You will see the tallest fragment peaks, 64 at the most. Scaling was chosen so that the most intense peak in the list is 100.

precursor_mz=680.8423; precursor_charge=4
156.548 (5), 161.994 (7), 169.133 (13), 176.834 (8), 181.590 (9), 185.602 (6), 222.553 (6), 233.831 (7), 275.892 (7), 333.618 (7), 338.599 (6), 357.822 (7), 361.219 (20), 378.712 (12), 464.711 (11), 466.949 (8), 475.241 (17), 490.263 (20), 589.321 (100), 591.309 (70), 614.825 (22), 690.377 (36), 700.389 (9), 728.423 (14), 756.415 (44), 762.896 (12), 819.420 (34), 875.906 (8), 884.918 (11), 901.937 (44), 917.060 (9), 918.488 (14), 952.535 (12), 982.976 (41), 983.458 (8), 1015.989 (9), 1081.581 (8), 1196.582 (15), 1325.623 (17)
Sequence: RGFGGPK(+56.03)PVEEGKEYDVEVTEVSR (prob. 0.90)
Modifications: propionylation on K7
Elemental formula: C119H186N32O41
Theoretical neutral mass: 2719.3453 Da
Precursor mass error: -1.9 ppm
Share of listed intensity explained: 64%
Bonds covered: 12 of 23
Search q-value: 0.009
Protein match: Deoxyribonuclease/rho motif-related TRAM domain containing protein (NVIE_009570, A0A060HET4)
Neutral mass: 2719.340 Da
Peak labels: 361.219 -> y3, 490.263 -> y4, 591.309 -> y5, 690.377 -> y6, 819.420 -> y7, 918.488 -> y8, 1196.582 -> y10, 1325.623 -> y11, 884.918 -> y15++, 982.976 -> y17++, 475.241 -> b5, 756.415 -> b7, 378.712 -> b7++, 952.535 -> b9, 1081.581 -> b10, 762.896 -> b14++, 901.937 -> b16++, 1015.989 -> b18++, 875.906 -> y15-H2O++, 728.423 -> a7

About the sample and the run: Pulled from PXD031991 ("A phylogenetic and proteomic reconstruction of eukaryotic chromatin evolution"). Recorded for this sample: organism: Acanthamoeba castellanii; extract: acid-extracted histones. Proteins were proteolysed with trypsin. Mass spectrometer: Orbitrap Fusion Lumos. Fragmentation method: HCD.